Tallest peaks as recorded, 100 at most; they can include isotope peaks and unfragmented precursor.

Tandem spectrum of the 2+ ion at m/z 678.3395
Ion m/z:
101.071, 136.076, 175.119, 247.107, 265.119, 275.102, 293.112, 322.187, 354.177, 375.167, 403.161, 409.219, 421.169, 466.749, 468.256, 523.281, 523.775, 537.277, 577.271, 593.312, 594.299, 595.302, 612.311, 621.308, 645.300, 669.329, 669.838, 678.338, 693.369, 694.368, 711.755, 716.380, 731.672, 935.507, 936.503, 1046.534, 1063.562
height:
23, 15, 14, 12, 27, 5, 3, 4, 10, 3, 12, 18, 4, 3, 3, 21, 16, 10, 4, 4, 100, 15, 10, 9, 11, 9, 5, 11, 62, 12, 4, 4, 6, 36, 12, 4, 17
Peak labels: y1+ +R = 175.12; y2+ +F = 322.19; y3+ +S = 409.22; y4+ +Q = 537.28; y5+ +G = 594.30; y6+ +V = 693.37; y7+ +K(gg) = 935.51; y7++ = 468.26; y8+ +Q = 1063.56; b2+ +EY = 293.11; b3+ +Q = 421.17; y5-NH3+ = 577.27; y8-NH3+ = 1046.53; y8-H2O++ = 523.28; y8-NH3++ = 523.78; b2-H2O+ = 275.10; b3-H2O+ = 403.16; b4-H2O+ = 645.30; a2+ = 265.12; p-H2O++ = 669.33; p++ = 678.34; Imm-Q = 101.07; Imm-Y = 136.08; y5+ isotope = 595.30; y6+ isotope = 694.37; y7+ isotope = 936.50
Best candidate: EYQK(gg)VGQSFR
Estimated confidence: 99%
Elemental formula: C59H90N18O19; Calculated monoisotopic mass: 1354.6630 Da; Mass error: +1.1 ppm; Cleavages seen: 8 of 9; Source protein: Sorting nexin-18 (Snx18, Q91ZR2); Protein positions: 453-462; Organism: Mus musculus; Measured neutral mass: 1354.664 Da; Residues whose order the peaks leave open: E1-Y2

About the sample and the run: In terms of species, the sample is from Mus musculus. Sample conditions: material: macrophages; treatment: vehicle (PBS); extract: K-ε-GG ubiquitin remnant peptide enrichment. Protease: trypsin. The spectra come from Q Exactive, and fragmentation was by HCD.